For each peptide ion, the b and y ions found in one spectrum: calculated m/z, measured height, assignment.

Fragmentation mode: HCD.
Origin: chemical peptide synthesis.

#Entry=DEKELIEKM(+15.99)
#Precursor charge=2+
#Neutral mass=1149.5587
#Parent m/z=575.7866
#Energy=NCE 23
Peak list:
166.053:38.0%(y1) 245.077:7.0%(b2) 294.148:27.0%(y2) 373.172:7.0%(b3)
423.191:25.0%(y3) 453.752:54.0%(y7(2+)) 493.264:3.0%(b8(2+)) 502.214:18.0%(b4)
518.273:100.0%(y8(2+)) 536.275:27.0%(y4) 615.298:19.0%(b5) 649.359:23.0%(y5)
728.383:25.0%(b6) 778.401:34.0%(y6) 857.425:27.0%(b7) 906.496:12.0%(y7)
985.520:40.0%(b8)

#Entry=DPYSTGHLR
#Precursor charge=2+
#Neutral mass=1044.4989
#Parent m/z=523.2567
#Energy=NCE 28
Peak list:
175.119:8.0%(y1) 213.087:30.0%(b2) 288.203:7.0%(y2) 292.169:3.0%(y5(2+))
335.685:4.0%(y6(2+)) 376.150:18.0%(b3) 417.217:24.0%(y7(2+)) 425.262:6.0%(y3)
463.182:11.0%(b4) 465.743:97.0%(y8(2+)) 482.283:26.0%(y4) 564.230:1.0%(b5)
583.331:41.0%(y5) 621.251:2.0%(b6) 670.363:100.0%(y6) 758.310:2.0%(b7)
833.426:52.0%(y7) 871.394:3.0%(b8) 930.479:1.0%(y8)

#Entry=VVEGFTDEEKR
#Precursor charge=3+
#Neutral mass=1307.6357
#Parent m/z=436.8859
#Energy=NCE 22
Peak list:
175.119:1.0%(y1) 199.144:18.0%(b2) 303.214:4.0%(y2) 328.187:1.0%(b3)
389.190:3.0%(y6(2+)) 462.725:5.0%(y7(2+)) 491.235:20.0%(y8(2+)) 532.277:2.0%(b5)
555.757:100.0%(y9(2+)) 561.299:2.0%(y4) 605.291:28.0%(y10(2+)) 676.326:3.0%(y5)
777.374:4.0%(y6) 981.464:1.0%(y8)

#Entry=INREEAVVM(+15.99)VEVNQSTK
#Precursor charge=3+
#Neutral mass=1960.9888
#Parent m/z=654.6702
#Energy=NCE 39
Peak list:
147.113:45.0%(y1) 228.134:6.0%(b2) 248.160:17.0%(y2) 335.193:25.0%(y3)
357.182:7.0%(b6(2+)) 463.251:12.0%(y4) 513.278:8.0%(b4) 577.294:39.0%(y5)
642.321:51.0%(b5) 676.362:38.0%(y6) 713.358:92.0%(b6) 805.405:43.0%(y7)
812.426:100.0%(b7) 904.473:28.0%(y8) 911.495:44.0%(b8) 1051.509:9.0%(y9)
1058.530:15.0%(b9)

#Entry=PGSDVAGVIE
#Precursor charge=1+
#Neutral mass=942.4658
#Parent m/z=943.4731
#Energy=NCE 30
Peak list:
148.060:5.0%(y1) 155.081:5.0%(b2) 242.114:12.0%(b3) 261.145:7.0%(y2)
357.140:100.0%(b4) 456.209:49.0%(b5) 527.246:34.0%(b6) 584.267:48.0%(b7)
683.336:84.0%(b8) 796.420:24.0%(b9)

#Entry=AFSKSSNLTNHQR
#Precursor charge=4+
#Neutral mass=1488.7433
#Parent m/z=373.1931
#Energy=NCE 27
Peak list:
175.119:29.0%(y1) 219.113:10.0%(b2) 220.622:11.0%(y3(2+)) 277.643:8.0%(y4(2+))
303.178:28.0%(y2) 328.167:16.0%(y5(2+)) 384.709:13.0%(y6(2+)) 395.543:12.0%(y10(3+))
424.553:45.0%(y11(3+)) 440.236:31.0%(y3) 441.731:12.0%(y7(2+)) 473.576:23.0%(y12(3+))
485.247:21.0%(y8(2+)) 528.763:100.0%(y9(2+)) 554.279:55.0%(y4) 592.810:21.0%(y10(2+))
636.326:14.0%(y11(2+)) 655.327:59.0%(y5) 768.411:11.0%(y6) 882.454:9.0%(y7)
969.486:3.0%(y8) 1056.518:5.0%(y9)

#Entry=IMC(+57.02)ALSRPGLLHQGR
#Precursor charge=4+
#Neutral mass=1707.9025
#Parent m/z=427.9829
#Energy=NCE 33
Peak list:
175.119:10.0%(y1) 232.140:5.0%(y2) 245.132:4.0%(b2) 249.133:11.0%(y4(2+))
305.675:2.0%(y5(2+)) 360.199:15.0%(y3) 411.911:3.0%(y11(3+)) 435.590:3.0%(y12(3+))
439.254:6.0%(y8(2+)) 488.933:8.0%(y13(3+)) 497.258:21.0%(y4) 517.304:4.0%(y9(2+))
560.820:37.0%(y10(2+)) 610.342:5.0%(y5) 617.362:78.0%(y11(2+)) 652.881:100.0%(y12(2+))
723.426:2.0%(y6) 732.896:49.0%(y13(2+)) 780.448:1.0%(y7) 877.500:16.0%(y8)
1099.575:1.0%(b10)

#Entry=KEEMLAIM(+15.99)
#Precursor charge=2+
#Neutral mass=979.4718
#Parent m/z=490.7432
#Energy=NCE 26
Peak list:
166.053:100.0%(y1) 258.145:2.0%(b2) 279.137:32.0%(y2) 350.174:11.0%(y3)
351.678:1.0%(b6(2+)) 387.187:3.0%(b3) 463.258:3.0%(y4) 518.228:4.0%(b4)
594.299:1.0%(y5) 631.312:18.0%(b5) 702.349:45.0%(b6) 815.433:70.0%(b7)

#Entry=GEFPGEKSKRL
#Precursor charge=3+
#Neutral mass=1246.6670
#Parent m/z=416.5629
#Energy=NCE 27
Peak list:
187.071:14.0%(b2) 334.140:1.0%(b3) 409.248:10.0%(y7(2+)) 457.775:100.0%(y8(2+))
503.330:3.0%(y4) 531.309:67.0%(y9(2+)) 631.425:2.0%(y5) 817.489:4.0%(y7)

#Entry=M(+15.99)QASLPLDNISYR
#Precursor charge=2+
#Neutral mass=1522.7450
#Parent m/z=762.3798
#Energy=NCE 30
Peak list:
175.119:4.0%(y1) 276.101:27.0%(b2) 338.182:1.0%(y2) 347.138:25.0%(b3)
425.214:5.0%(y3) 434.170:8.0%(b4) 489.256:4.0%(y8(2+)) 538.298:1.0%(y4)
547.254:2.0%(b5) 652.341:14.0%(y5) 767.368:5.0%(y6) 880.452:3.0%(y7)
977.505:100.0%(y8) 1090.589:12.0%(y9) 1177.621:27.0%(y10) 1248.658:21.0%(y11)
1376.717:1.0%(y12)